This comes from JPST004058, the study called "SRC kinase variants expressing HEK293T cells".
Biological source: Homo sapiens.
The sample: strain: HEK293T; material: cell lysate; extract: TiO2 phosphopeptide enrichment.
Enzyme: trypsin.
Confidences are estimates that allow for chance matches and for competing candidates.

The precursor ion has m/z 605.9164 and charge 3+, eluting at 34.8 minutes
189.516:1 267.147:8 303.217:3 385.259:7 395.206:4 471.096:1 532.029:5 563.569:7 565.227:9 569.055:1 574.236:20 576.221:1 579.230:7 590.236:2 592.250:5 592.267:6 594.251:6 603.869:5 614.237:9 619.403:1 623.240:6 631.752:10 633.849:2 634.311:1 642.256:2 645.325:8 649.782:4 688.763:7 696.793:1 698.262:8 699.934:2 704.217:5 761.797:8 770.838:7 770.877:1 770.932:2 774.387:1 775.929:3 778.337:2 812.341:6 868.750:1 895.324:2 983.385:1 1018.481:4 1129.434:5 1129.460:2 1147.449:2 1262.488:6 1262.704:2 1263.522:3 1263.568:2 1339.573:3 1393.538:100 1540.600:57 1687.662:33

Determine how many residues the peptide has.
It has 14 residues.

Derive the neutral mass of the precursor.
1814.727 Da, calculated as (m/z − 1.00728) × 3.

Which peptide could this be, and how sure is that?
{"GAFFMDEDEEVY[Phospho]KR": "almost certain"}

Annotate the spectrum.
- y2, 303.217
- y8-H2O^2+, 565.227
- y8^2+, 574.236
- y9-NH3^2+, 623.240
- y9^2+, 631.752
- y4, 645.325
- y10-NH3^2+, 688.763
- y11-H2O^2+, 761.797
- b8-H2O, 895.324
- y8-H2O, 1129.460
- y8, 1147.449
- y9, 1262.488
- y10, 1393.538
- y11, 1540.600
- y12, 1687.662